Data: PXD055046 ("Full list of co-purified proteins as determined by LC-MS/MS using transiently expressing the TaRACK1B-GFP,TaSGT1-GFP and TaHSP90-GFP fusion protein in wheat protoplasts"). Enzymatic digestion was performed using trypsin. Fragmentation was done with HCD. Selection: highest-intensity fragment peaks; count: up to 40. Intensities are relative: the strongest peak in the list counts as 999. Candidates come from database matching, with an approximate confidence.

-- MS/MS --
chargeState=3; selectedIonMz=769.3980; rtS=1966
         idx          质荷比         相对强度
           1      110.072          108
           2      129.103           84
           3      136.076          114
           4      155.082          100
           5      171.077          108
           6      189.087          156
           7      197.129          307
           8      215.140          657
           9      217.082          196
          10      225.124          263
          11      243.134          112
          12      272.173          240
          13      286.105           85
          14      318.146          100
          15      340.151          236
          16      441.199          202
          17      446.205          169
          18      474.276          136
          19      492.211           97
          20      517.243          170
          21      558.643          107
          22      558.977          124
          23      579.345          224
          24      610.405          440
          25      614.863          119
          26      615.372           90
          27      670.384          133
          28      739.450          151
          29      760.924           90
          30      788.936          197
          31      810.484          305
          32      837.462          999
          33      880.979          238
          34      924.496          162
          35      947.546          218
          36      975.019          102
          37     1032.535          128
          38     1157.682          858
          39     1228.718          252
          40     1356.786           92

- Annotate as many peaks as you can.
  272.173 (y2), 610.405 (y5), 739.450 (y6), 810.484 (y7), 947.546 (y8), 474.276 (y8²⁺), 1157.682 (y10), 579.345 (y10²⁺), 1228.718 (y11), 614.863 (y11²⁺), 1356.786 (y12), 788.936 (y14²⁺), 837.462 (y15²⁺), 880.979 (y16²⁺), 924.496 (y17²⁺), 975.019 (y18²⁺), 1032.535 (y19²⁺), 243.134 (b2), 670.384 (y12-NH3²⁺), 225.124 (b2-H2O), 340.151 (b3-H2O), 441.199 (b4-H2O), 215.140 (a2), 155.082 (internal PG), 171.077 (internal TS-H2O), 189.087 (internal TS), 217.082 (internal DT), 318.146 (internal PGY), 446.205 (internal PGYQ), 517.243 (internal PGYQA), 110.072 (imm. H), 136.076 (imm. Y)

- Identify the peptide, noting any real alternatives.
  * ELDTSSPGYQAPLHAEPLKPR | very high

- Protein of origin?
  DNA/RNA-binding protein Alba-like domain-containing protein (CFC21_058768, A0A9R1KDW9), residues 117 to 137.